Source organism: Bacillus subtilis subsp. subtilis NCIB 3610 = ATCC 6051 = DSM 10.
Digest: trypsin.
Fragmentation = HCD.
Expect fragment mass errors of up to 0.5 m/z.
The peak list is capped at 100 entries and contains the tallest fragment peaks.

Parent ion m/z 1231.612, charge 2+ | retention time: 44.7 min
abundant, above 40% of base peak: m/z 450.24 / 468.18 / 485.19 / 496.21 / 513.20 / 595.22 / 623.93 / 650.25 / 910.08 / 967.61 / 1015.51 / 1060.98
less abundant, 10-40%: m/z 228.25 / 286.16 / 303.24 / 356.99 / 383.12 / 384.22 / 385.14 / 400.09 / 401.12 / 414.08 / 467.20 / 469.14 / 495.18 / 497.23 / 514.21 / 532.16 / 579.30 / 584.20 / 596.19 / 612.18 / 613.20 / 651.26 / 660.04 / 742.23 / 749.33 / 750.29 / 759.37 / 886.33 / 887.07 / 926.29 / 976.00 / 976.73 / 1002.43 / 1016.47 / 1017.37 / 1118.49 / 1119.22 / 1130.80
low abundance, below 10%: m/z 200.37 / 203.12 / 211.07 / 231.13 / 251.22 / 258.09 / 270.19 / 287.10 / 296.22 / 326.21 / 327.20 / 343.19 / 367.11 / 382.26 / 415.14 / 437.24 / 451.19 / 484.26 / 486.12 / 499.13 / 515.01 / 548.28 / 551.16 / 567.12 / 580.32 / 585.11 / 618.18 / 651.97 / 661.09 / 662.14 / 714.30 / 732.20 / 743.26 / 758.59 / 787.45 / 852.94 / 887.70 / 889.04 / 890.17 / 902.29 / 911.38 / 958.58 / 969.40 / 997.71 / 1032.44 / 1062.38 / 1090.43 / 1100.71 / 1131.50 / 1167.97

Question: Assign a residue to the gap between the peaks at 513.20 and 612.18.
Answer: Taking the difference yields 98.98, in agreement with valine (V), residue mass 99.07.

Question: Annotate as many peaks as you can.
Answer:
211.07  b2-NH3
303.24  y2
343.19  b3
383.12  b4-NH3
400.09  b4
450.24  y3
451.19  y3 iso1
485.19  a5
495.18  b5-H2O
496.21  b5-NH3
497.23  b5-NH3 iso1
513.20  b5
514.21  b5 iso1
579.30  y4
580.32  y4 iso1
584.20  a6
595.22  b6-NH3
596.19  b6-NH3 iso1
612.18  b6
650.25  y5
651.26  y5 iso1
742.23  b7-NH3
743.26  b7-NH3 iso1
749.33  y6
750.29  y6 iso1
759.37  b7
886.33  y7
926.29  y16²⁺
1015.51  y8
1016.47  y8 iso1
1060.98  y19²⁺
1090.43  a11
1118.49  b11

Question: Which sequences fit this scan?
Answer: QVDGIVFMGGNITDEHVAEFKR (confidence 99%)

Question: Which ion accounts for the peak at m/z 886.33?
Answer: What appears at m/z 886.33 is y7, namely the last 7 residues (HVAEFKR), charge 1+.

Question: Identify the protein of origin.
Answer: Catabolite control protein A (ccpA, P25144), residues 117 to 138.

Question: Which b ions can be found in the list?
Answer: b3, b4, b5, b6, b7 and b11.

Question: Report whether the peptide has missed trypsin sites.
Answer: 1 left uncut: after K21.